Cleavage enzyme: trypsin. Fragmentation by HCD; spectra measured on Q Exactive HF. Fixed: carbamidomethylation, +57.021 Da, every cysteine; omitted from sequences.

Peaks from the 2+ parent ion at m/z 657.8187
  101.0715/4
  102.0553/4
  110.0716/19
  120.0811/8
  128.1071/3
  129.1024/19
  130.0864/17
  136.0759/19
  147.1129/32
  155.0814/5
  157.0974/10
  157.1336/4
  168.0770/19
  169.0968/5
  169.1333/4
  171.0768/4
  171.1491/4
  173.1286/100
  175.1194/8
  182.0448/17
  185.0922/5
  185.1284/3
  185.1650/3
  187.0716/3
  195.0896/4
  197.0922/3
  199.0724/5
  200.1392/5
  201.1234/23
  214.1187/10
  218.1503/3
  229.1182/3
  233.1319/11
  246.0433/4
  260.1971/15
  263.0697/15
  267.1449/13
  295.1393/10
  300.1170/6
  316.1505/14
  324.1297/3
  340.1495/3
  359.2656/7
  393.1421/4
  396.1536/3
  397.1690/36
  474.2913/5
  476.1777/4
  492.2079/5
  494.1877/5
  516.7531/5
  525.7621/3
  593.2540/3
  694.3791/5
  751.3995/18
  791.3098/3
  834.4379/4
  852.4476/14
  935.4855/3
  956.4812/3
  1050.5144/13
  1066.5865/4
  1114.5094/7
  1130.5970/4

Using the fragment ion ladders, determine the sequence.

The precursor sits at m/z 657.8187 with charge 2+, so the neutral mass is 1313.623 Da.

y series read C-terminus first; origin at water plus a proton (19.018):
y1 147.1129: +128.0951 = K
y2 260.1971: +113.0842 = L/I
y3 359.2656: +99.0685 = V
y4 474.2913: +115.0257 = D
y6 694.3791: +220.0878 = a gap consistent with G + Y
y7 751.3995: +57.0204 = G
y8 852.4476: +101.0481 = T
y10 1114.5094: +262.0618 = a gap consistent with D + M(+15.99), or M + M
How far from the last y ion to MH+? 200.12 = a gap consistent with L/I + S, or T + V

b-ion ladder, read starting at the N-terminus, from a single proton (1.007):
b2 201.1234: +200.1161 = a gap consistent with L/I + S, or T + V
b3 316.1505: +115.0271 = D

The complement of y 852.4476 lies 147.04 from b 316.1505: M(+15.99)

So far the sequence reads (200.1161 Da)DM(ox)TG(220.0878 Da)DVLK, with masses in place of the unread parts. Mass does not tell L from I, so L stands for either.

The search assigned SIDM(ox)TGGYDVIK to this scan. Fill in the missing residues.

Gap 200.1161 -> SI (200.116)
Gap 220.0878 -> GY (220.085)
The peptide's calculated mass is 1313.617 Da.

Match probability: 0.99
Ions assigned:
y1-18: 129.1024
y1-17: 130.0864
imm. Y: 136.0759
y1: 147.1129
a2: 173.1286
b2: 201.1234
int ID: 229.1182
y2: 260.1971
int DM(ox): 263.0697
b3: 316.1505
y3: 359.2656
int GGYD: 393.1421
y4: 474.2913
y6: 694.3791
y7: 751.3995
y8-18: 834.4379
y8: 852.4476
y9-64: 935.4855
y10-64: 1050.5144
y10: 1114.5094